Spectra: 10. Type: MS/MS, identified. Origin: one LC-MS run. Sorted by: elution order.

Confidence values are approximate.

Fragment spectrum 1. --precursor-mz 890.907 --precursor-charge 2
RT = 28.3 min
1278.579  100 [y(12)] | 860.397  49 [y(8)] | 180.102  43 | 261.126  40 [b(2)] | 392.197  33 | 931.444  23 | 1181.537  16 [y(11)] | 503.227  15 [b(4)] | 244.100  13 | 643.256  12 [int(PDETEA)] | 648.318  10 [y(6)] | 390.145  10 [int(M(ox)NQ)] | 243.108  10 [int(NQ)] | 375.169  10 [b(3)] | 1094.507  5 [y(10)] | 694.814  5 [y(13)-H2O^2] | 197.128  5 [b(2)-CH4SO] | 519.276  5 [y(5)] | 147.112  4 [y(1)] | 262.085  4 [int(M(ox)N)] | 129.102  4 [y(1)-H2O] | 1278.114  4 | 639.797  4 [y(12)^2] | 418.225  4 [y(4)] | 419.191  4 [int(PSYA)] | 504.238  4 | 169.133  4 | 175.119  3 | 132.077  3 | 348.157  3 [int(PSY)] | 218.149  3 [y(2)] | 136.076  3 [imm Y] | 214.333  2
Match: LM(ox)NQPSYAPDETEAAK [confident]

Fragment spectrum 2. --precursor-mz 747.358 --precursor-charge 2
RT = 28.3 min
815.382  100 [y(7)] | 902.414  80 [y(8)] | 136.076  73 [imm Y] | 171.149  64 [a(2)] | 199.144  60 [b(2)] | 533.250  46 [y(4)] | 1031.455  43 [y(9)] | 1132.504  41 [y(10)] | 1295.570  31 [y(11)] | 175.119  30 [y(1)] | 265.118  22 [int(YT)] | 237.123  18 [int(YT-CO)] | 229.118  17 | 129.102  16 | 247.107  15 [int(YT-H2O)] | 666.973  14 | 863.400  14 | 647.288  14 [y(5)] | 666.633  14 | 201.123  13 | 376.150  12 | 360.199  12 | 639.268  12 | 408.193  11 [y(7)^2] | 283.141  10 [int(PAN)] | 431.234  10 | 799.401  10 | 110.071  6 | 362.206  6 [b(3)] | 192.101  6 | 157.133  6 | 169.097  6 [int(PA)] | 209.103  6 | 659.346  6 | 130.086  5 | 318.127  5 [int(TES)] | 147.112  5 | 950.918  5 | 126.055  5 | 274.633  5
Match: VVYTESPANPTC(cam)R [confident]

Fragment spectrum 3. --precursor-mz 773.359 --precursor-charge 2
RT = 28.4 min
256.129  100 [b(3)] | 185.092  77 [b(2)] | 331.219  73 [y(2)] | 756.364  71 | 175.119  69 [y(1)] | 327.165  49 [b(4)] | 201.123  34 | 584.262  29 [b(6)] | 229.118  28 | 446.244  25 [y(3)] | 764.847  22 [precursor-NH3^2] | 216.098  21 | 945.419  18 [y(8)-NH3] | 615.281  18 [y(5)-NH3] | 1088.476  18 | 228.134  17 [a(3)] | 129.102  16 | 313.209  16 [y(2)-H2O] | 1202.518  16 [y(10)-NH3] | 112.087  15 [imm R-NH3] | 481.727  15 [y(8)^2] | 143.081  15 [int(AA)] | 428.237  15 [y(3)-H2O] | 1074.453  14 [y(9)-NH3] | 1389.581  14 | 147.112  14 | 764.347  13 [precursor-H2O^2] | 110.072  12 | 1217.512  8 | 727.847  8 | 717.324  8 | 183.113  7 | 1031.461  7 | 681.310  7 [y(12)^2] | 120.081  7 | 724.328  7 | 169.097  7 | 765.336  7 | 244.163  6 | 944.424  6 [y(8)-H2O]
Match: (ac)-AAAAQEC(cam)AVADDRR [confident]

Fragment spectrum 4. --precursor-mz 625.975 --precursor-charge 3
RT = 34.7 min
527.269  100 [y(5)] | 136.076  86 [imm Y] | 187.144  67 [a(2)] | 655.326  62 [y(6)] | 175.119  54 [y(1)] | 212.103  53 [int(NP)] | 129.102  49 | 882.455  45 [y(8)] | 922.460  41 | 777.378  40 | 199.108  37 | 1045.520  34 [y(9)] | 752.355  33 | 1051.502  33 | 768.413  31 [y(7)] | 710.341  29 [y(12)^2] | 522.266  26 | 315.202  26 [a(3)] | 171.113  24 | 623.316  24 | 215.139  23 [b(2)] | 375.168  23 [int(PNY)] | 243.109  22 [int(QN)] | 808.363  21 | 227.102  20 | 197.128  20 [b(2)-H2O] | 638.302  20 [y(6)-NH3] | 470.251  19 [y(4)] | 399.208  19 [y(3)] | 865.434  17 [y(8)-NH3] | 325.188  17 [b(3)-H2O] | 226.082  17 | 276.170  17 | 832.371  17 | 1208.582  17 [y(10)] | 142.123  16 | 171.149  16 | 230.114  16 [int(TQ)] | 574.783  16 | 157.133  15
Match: LTQNPNYYNLQGASHR [confident]

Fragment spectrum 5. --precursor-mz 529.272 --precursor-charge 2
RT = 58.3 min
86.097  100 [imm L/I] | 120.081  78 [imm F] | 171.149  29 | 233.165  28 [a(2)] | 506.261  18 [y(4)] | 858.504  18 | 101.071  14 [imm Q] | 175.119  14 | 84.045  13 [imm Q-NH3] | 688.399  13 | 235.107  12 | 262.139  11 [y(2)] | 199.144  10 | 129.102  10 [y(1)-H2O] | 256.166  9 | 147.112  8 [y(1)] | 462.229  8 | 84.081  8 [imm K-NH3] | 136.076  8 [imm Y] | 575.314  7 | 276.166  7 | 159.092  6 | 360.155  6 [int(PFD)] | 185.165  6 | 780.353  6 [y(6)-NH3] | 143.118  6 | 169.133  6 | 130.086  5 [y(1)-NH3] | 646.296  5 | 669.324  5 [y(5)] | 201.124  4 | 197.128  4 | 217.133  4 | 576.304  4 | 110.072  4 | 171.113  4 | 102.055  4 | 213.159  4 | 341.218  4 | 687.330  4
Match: FIQYPFDK [confident]

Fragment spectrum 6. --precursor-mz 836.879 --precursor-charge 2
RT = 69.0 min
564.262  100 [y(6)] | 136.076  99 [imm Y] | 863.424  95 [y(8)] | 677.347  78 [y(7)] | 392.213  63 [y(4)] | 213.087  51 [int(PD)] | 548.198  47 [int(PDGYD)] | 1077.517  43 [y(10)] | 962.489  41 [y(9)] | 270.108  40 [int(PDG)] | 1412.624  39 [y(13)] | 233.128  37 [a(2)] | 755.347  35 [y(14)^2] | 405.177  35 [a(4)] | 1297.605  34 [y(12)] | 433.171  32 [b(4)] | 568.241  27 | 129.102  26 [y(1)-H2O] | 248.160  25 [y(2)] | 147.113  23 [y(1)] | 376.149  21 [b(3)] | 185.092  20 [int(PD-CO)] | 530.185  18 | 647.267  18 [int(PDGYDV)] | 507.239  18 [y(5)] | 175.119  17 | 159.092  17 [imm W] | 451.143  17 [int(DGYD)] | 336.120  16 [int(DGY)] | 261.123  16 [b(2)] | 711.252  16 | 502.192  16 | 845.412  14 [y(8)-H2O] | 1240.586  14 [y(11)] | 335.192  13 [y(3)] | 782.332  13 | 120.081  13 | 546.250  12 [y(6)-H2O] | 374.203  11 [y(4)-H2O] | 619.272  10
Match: YPDGYDVWLGDGSTK [confident]

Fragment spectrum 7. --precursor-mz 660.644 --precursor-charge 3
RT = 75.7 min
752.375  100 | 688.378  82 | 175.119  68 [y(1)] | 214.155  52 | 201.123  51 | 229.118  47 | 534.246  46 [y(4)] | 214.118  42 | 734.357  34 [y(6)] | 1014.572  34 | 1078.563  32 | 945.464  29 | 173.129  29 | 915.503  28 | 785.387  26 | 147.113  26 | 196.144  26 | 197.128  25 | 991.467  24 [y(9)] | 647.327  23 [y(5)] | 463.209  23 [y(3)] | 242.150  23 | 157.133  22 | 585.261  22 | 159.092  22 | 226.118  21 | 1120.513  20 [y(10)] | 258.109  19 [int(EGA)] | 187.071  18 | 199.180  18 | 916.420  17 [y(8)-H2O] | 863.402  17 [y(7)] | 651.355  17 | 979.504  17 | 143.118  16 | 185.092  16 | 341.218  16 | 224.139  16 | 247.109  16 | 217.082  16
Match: DGAM(ox)TLGVVEGAESLAQC(cam)R [probable]

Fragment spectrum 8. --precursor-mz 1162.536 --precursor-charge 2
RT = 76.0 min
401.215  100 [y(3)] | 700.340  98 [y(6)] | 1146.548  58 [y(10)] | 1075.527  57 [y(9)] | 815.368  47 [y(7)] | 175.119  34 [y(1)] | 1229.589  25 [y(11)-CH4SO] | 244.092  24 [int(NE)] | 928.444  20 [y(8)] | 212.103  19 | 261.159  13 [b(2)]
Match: FLNEDNGLQM(ox)AFLDGNQPER [probable]

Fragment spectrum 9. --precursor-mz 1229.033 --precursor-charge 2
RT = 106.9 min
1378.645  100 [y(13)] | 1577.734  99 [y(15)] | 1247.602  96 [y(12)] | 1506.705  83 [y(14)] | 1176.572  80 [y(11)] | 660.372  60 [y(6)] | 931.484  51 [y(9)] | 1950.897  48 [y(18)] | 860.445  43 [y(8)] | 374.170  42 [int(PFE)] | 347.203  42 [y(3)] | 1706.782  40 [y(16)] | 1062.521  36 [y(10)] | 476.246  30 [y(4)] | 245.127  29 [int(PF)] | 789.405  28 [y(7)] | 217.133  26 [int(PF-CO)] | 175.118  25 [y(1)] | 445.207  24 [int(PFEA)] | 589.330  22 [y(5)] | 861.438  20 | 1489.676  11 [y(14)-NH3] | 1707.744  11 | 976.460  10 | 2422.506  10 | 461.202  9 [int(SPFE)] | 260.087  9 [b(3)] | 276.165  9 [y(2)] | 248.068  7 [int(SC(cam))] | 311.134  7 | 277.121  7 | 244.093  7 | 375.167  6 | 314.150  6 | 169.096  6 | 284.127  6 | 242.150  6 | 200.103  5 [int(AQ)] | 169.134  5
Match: GDSC(cam)SPFEAQMANMAAEALEATR [confident]

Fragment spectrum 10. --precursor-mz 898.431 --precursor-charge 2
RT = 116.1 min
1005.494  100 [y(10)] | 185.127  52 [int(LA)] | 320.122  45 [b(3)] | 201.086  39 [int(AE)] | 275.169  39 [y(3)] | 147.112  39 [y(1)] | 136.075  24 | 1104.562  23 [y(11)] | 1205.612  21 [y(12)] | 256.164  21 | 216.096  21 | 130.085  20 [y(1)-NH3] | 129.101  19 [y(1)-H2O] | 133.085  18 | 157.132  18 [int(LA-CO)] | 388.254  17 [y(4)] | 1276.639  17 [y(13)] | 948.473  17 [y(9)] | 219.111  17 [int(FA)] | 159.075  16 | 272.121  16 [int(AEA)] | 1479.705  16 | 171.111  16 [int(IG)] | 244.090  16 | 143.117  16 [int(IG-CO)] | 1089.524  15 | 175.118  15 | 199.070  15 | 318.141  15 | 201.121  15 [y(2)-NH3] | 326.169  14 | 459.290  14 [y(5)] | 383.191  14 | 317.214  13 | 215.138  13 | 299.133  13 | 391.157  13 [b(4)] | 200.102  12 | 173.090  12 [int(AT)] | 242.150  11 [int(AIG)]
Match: GDFAEATVGC(cam)TDLAIGAK [confident]

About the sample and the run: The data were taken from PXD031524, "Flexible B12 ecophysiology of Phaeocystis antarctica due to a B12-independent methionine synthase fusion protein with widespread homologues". Source organism: Phaeocystis antarctica. Proteins were cut into peptides with trypsin. Tandem mass spectra were obtained on Q Exactive.